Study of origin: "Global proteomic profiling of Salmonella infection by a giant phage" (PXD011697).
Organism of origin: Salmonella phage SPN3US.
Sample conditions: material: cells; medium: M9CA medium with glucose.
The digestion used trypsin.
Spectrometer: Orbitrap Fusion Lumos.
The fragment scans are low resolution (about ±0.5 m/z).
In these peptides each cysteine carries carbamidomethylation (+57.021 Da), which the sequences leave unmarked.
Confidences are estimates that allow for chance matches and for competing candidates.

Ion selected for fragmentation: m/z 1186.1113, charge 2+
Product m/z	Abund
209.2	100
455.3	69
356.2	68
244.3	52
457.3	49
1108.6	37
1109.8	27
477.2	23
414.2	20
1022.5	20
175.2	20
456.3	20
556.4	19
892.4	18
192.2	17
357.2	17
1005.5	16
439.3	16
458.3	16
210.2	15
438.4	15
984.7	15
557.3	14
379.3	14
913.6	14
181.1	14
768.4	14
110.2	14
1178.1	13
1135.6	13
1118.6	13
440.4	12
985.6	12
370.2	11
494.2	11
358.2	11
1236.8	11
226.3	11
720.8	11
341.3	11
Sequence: AHFTPDVFTTGNVAGGQNVLAVR (90%)
Modifications: none | Elemental formula: C105H163N31O32 | Share of listed intensity explained: 38% | Cleavages seen: 7 of 22 | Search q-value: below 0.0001 | From protein: Uncharacterized protein (SPN3US_0061, G5DEF4) | Precursor neutral mass: 2370.208 Da | Order not shown by the fragments: A1-H2, P5-V7, F8-V13, G15-V22
Assigned peaks: 110.2: imm. H; 175.2: y1; 181.1: a2; 209.2: b2; 356.2: b3; 357.2: b3 isotope; 439.3: b4-H2O; 457.3: b4; 768.4: b7; 913.6: y9; 984.7: y10